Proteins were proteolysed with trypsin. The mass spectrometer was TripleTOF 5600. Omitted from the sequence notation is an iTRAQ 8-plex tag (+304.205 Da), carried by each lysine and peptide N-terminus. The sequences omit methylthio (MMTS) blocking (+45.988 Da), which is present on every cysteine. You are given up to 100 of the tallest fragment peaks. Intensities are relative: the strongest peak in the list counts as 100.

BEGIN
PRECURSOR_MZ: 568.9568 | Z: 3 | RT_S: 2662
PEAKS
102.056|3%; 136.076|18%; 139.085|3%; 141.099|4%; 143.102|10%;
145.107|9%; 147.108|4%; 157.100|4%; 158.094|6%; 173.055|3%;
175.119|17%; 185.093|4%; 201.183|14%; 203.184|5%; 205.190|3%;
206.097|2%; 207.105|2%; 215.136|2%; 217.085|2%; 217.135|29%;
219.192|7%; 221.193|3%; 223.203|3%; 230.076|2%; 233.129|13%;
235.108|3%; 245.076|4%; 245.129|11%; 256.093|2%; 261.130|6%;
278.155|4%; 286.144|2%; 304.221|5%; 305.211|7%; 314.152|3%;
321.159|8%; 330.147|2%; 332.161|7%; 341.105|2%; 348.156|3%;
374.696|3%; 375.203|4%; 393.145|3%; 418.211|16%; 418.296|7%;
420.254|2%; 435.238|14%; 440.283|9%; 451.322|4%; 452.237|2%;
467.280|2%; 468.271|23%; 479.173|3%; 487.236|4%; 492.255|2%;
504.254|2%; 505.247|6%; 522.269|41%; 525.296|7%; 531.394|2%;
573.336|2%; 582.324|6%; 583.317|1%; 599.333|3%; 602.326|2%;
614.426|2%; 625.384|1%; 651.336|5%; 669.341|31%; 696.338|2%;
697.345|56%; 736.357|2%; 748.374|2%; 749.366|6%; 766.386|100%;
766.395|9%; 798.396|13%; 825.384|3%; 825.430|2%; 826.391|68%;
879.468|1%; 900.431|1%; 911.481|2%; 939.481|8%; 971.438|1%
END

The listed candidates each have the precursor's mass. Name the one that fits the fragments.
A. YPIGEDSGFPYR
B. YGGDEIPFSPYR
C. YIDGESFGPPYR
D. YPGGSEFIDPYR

Candidate B, YGGDEIPFSPYR.

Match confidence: 0.99
Fragment assignments: [(175.119, "y1 +R"), (435.238, "y3 +PY"), (522.269, "y4 +S"), (669.341, "y5 +F"), (766.386, "y6 +P"), (879.468, "y7 +I"), (468.271, "b1 +Y"), (525.296, "b2 +G"), (582.324, "b3 +G"), (697.345, "b4 +D"), (826.391, "b5 +E"), (939.481, "b6 +I"), (158.094, "y1-NH3"), (321.159, "y2-NH3"), (418.211, "y3-NH3"), (504.254, "y4-H2O"), (505.247, "y4-NH3"), (651.336, "y5-H2O"), (748.374, "y6-H2O"), (749.366, "y6-NH3"), (374.696, "y6-H2O^2+"), (440.283, "a1"), (798.396, "a5"), (911.481, "a6"), (173.055, "int GD"), (185.093, "int SP"), (217.135, "int PF-CO"), (230.076, "int GGD"), (235.108, "int FS"), (245.076, "int DE"), (245.129, "int PF"), (314.152, "int PFS-H2O"), (330.147, "int SPY-H2O"), (332.161, "int PFS"), (348.156, "int SPY"), (102.056, "immonium E"), (136.076, "immonium Y"), (305.211, "intact tag")]